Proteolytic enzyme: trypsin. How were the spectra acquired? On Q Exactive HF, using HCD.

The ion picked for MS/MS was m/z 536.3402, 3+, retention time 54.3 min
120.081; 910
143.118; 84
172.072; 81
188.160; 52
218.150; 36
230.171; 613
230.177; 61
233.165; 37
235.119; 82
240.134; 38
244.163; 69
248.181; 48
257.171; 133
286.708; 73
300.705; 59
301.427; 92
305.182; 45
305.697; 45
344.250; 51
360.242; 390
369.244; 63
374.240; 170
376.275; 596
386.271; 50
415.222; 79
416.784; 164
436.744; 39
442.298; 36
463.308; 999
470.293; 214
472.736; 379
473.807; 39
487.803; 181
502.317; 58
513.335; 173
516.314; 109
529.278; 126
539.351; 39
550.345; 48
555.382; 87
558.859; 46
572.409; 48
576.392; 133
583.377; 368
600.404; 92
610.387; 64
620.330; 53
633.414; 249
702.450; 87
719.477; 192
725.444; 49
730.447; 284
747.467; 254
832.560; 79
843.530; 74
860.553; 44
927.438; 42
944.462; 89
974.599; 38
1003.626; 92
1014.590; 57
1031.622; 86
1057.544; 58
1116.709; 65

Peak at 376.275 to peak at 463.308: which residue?
The residue mass of serine (S) is 87.032, which matches the gap of 87.033.

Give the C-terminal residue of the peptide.
That is lysine (K).

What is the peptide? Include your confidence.
(+229.16)-RTLFINGISK(+229.16)
How sure: 0.99

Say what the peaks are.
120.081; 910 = F immonium
143.118; 84 = unknown
172.072; 81 = internal NG
188.160; 52 = unknown
218.150; 36 = unknown
230.171; 613 = intact tag
230.177; 61 = unknown
233.165; 37 = unknown
235.119; 82 = unknown
240.134; 38 = unknown
244.163; 69 = b2 2+
248.181; 48 = unknown
257.171; 133 = unknown
286.708; 73 = unknown
300.705; 59 = b3 2+
301.427; 92 = unknown
305.182; 45 = unknown
305.697; 45 = unknown
344.250; 51 = unknown
360.242; 390 = unknown
369.244; 63 = unknown
374.240; 170 = b4 2+
376.275; 596 = y1
386.271; 50 = b1
415.222; 79 = unknown
416.784; 164 = unknown
436.744; 39 = unknown
442.298; 36 = unknown
463.308; 999 = y2
470.293; 214 = b2-NH3
472.736; 379 = unknown
473.807; 39 = unknown
487.803; 181 = b6 2+
502.317; 58 = unknown
513.335; 173 = unknown
516.314; 109 = b7 2+
529.278; 126 = unknown
539.351; 39 = unknown
550.345; 48 = unknown
555.382; 87 = unknown
558.859; 46 = unknown
572.409; 48 = a3
576.392; 133 = y3
583.377; 368 = b3-NH3
600.404; 92 = b3
610.387; 64 = unknown
620.330; 53 = unknown
633.414; 249 = y4
702.450; 87 = unknown
719.477; 192 = a4
725.444; 49 = unknown
730.447; 284 = b4-NH3
747.467; 254 = b4
832.560; 79 = a5
843.530; 74 = b5-NH3
860.553; 44 = b5
927.438; 42 = unknown
944.462; 89 = unknown
974.599; 38 = b6
1003.626; 92 = a7
1014.590; 57 = b7-NH3
1031.622; 86 = b7
1057.544; 58 = unknown
1116.709; 65 = unknown

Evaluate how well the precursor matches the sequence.
Since the calculated m/z is 536.3397, the error works out to +1.0 ppm.